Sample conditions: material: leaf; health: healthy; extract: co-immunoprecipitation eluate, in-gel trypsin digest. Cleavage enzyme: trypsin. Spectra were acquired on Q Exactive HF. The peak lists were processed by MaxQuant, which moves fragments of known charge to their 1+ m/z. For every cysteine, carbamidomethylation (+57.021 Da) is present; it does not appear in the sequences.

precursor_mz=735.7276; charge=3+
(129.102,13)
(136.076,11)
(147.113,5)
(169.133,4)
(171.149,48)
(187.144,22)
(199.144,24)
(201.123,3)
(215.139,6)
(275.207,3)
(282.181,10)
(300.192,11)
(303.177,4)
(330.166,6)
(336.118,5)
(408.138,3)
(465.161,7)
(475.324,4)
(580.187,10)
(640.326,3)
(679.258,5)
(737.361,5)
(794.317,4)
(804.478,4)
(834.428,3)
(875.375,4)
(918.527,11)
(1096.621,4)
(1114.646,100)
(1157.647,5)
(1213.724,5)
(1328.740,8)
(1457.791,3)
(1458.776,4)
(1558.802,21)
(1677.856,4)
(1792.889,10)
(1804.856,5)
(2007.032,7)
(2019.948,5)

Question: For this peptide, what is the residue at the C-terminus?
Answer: Lysine, written K.

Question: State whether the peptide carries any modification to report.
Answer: Negative.

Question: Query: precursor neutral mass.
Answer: First m/z − 1.00728, then × 3: 2204.161 Da.

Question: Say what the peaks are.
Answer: 147.113: y1 +K; 275.207: y2 +K; 475.324: y4 +SL; 804.478: y7 +SEL; 918.527: y8 +N; 1114.646: y10 +PV; 1213.724: y11 +V; 1328.740: y12 +D; 1457.791: y13 +E; 1677.856: y15 +GY; 1792.889: y16 +D; 2007.032: y18 +TI; 199.144: b2 +VV; 300.192: b3 +T; 129.102: y1-H2O; 1096.621: y10-H2O; 282.181: b3-H2O; 171.149: a2; 187.144: internal-TI-CO; 201.123: internal-VT; 215.139: internal-TI; 330.166: internal-TID; 336.118: internal-DGY; 408.138: internal-YED; 465.161: internal-DGYE; 640.326: internal-PVNSEL; 136.076: imm(Y)

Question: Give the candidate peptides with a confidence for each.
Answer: VVTIDGYEDVPVNSELSLKK [99%]

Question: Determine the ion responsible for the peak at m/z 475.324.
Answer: The peak at m/z 475.324 is assigned to y4, which represents the last 4 residues (SLKK), charge 1+.